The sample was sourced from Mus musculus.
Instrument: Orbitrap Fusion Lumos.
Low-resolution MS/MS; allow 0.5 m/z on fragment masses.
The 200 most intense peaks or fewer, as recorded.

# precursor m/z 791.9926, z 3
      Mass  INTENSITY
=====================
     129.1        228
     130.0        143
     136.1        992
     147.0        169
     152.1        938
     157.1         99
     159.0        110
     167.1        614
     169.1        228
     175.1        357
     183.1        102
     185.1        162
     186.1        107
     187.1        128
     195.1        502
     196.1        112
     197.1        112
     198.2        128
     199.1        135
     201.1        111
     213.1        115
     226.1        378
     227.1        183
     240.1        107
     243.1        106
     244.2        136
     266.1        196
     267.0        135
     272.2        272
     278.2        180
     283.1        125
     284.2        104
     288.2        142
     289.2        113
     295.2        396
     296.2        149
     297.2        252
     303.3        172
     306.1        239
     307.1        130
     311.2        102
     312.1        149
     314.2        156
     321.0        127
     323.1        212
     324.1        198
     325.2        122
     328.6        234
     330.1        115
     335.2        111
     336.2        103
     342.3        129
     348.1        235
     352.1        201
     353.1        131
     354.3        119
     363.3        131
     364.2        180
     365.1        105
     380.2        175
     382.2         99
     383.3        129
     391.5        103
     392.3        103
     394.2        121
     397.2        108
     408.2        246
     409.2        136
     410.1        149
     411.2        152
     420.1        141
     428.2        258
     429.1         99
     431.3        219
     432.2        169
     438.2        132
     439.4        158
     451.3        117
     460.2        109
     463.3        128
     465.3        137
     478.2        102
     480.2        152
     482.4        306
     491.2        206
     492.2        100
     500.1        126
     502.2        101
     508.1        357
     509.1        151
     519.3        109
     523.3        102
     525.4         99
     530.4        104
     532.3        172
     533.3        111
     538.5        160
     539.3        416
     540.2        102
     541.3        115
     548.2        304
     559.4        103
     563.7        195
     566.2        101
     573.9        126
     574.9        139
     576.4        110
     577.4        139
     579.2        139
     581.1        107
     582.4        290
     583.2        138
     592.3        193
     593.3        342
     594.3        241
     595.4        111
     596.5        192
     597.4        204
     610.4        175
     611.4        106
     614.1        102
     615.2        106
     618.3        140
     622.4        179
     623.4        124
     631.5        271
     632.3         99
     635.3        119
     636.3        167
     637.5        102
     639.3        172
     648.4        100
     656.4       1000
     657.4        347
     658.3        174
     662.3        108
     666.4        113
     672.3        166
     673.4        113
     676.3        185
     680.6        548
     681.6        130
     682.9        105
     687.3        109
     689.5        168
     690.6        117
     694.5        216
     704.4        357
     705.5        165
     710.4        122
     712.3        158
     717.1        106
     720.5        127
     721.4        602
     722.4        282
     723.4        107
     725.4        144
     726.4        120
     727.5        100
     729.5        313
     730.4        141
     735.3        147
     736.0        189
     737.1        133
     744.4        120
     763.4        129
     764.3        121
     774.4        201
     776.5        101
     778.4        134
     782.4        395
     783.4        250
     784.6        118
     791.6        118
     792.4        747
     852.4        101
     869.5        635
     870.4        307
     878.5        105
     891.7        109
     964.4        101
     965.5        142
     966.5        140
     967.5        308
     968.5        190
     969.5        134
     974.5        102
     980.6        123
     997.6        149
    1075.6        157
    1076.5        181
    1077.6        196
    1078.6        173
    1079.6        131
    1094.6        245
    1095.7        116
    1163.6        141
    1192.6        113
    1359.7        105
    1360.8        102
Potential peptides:
1. LS(ph)PQGQQPVS(ph)PQSGS(ph)PQQQR, probability 0.98
PTMs: phosphorylation on S2, phosphorylation on S10 and phosphorylation on S15
Calculated mass: 2372.9553 Da
Precursor error: +0.3 ppm
Backbone bonds with an ion: 9 of 19
Protein: Synapsin-3 (Syn3, Q8JZP2)
Protein's organism: Mus musculus
Measured neutral mass: 2372.956 Da
Order taken from the database: L1-Q7, P8-V9, P11-Q12, S13-S15
Identified fragments: 152.1: y2^2+; 175.1: y1; 303.3: y2; 431.3: y3; 465.3: b5-H3PO4; 548.2: y9^2+ or y10-H3PO4^2+; 559.4: y4; 593.3: b6-H3PO4; 656.4: y5; 657.4: y5 13C; 680.6: y11^2+; 704.4: b12^2+; 721.4: b7-H3PO4; 722.4: b7-H3PO4 13C; 725.4: y6-H3PO4; 729.5: y13-H3PO4^2+ or y12^2+; 778.4: y13^2+; 782.4: y7-H3PO4; 783.4: y7-H3PO4 13C; 869.5: y8-H3PO4; 870.4: y8-H3PO4 13C; 967.5: y8; 968.5: y8 13C; 1192.6: y10; 1359.7: y11; 1360.8: y11 13C